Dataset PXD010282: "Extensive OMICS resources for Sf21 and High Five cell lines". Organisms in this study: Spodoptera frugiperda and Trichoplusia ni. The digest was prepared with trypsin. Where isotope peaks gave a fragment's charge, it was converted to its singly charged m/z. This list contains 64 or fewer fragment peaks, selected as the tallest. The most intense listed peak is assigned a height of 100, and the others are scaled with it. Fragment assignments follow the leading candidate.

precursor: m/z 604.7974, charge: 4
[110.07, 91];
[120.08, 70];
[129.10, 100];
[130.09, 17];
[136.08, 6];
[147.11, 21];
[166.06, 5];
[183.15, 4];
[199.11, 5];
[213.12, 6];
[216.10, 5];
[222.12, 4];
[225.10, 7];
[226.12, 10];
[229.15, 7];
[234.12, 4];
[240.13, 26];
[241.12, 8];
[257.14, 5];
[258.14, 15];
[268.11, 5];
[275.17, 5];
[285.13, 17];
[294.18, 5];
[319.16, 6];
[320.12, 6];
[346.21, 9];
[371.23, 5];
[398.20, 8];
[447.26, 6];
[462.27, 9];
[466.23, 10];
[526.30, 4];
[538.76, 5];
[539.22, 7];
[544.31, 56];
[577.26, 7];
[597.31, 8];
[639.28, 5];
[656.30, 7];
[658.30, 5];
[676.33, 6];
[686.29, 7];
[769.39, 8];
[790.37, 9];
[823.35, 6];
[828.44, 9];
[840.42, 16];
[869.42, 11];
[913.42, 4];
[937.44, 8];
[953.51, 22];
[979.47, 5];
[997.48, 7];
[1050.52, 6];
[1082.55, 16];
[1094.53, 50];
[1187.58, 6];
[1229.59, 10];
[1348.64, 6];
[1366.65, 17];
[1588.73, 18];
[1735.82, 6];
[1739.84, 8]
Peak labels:
y1 +K 147.11
y2 +Q 275.17
y3 +A 346.21
y4 +T 447.26
y5 +P 544.31
y7 +FH 828.44
y11 1229.59
y12 +H 1366.65
b2 +KE 258.14
b5 +GDF 577.26
b6 +V 676.33
b7 +N 790.37
b8 +F 937.44
b9 +I 1050.52
b10 +H 1187.58
b14 1588.73
b15 +F 1735.82
y1-H2O 129.10
y1-NH3 130.09
y5-H2O 526.30
y9-NH3 997.48
y12-H2O 1348.64
b2-H2O 240.13
b2-NH3 241.12
internal-PT 199.11
internal-SQ 216.10
internal-HS 225.10
internal-FH-CO 257.14
internal-FH 285.13
internal-GDF 320.12
internal-PTAQ 398.20
imm. H 110.07
imm. F 120.08
Best hit: KEGDFVNFIHSQADFHPTAQK
P(correct): 0.99
Chemical formula: C109H158N30O33
Calculated mass: 2415.1608 Da
Explained intensity: 68%
Backbone bonds with an ion: 14 of 20
Stretches of unproven order: K1-E2, G3-F5, S11-D14